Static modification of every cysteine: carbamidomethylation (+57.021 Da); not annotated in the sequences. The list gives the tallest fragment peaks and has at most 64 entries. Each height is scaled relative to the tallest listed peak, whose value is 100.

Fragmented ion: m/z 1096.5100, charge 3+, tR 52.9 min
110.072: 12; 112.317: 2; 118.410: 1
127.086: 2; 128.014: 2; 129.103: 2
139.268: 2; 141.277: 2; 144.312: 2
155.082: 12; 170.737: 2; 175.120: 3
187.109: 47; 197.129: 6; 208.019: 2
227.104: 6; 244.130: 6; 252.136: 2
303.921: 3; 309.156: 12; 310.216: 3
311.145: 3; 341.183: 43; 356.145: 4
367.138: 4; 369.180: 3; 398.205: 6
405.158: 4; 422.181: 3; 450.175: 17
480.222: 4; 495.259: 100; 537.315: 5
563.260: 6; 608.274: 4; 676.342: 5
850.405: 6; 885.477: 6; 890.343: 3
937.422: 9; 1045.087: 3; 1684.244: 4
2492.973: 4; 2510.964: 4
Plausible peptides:
- SGGHSLSPEENEFAEEEPVLVLSPEEPGPGPA: 60%
Identified fragments: 110.072 -> imm(H), 127.086 -> PG-CO internal, 155.082 -> PG internal, 187.109 -> y2+, 197.129 -> PV internal, 227.104 -> PE internal, 244.130 -> y3+, 252.136 -> PGP internal, 309.156 -> PGPG internal, 310.216 -> PVL internal, 341.183 -> y4+, 356.145 -> PEE internal, 398.205 -> y5+, 495.259 -> y6+, 850.405 -> y9+, 937.422 -> y10+

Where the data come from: Species of origin: Homo sapiens. The spectra were recorded with HCD fragmentation.